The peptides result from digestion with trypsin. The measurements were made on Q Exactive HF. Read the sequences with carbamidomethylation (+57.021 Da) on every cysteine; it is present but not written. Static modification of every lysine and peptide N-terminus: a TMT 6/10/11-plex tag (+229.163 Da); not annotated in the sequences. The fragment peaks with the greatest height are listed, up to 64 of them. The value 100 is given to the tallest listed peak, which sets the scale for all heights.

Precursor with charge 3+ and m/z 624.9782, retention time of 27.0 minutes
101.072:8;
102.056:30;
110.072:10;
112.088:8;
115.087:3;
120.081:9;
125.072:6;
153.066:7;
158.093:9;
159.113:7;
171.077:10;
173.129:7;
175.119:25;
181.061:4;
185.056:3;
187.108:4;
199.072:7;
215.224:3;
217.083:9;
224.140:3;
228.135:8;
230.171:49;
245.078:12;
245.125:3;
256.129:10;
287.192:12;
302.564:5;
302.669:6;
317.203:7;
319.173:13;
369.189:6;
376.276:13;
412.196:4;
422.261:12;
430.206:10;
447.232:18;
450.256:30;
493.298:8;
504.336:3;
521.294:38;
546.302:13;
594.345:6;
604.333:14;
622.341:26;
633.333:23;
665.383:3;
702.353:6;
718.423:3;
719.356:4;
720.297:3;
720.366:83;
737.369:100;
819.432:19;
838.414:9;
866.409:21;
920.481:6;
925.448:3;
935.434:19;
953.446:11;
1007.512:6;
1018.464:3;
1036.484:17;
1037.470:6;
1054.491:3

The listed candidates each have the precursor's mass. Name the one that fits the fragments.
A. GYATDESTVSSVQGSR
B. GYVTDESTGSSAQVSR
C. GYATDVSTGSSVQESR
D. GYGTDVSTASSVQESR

Choose A, GYATDESTVSSVQGSR. Totals of matched b and y ions: 17 for A, 3 for B, 7 for C and 3 for D.

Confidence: 99%
Interpreted peaks:
| m/z | ion |
|---|---|
| 101.072 | immonium Q |
| 102.056 | immonium E |
| 112.088 | immonium R-NH3 |
| 158.093 | y1-NH3 |
| 159.113 | int. VS-CO |
| 175.119 | y1 |
| 187.108 | int. VS |
| 199.072 | int. TD-H2O |
| 217.083 | int. TD |
| 228.135 | int. VQ |
| 230.171 | intact tag |
| 245.078 | int. DE |
| 245.125 | y2-NH3 |
| 287.192 | b1 |
| 319.173 | y3 |
| 422.261 | a2 |
| 430.206 | y4-NH3 |
| 447.232 | y4 |
| 450.256 | b2 |
| 493.298 | a3 |
| 521.294 | b3 |
| 546.302 | y5 |
| 594.345 | a4 |
| 604.333 | b4-H2O |
| 622.341 | b4 |
| 633.333 | y6 |
| 702.353 | y7-H2O |
| 719.356 | b5-H2O |
| 720.366 | y7 |
| 737.369 | b5 |
| 819.432 | y8 |
| 838.414 | a6 |
| 866.409 | b6 |
| 920.481 | y9 |
| 925.448 | a7 |
| 935.434 | b7-H2O |
| 953.446 | b7 |
| 1007.512 | y10 |
| 1036.484 | b8-H2O |
| 1054.491 | b8 |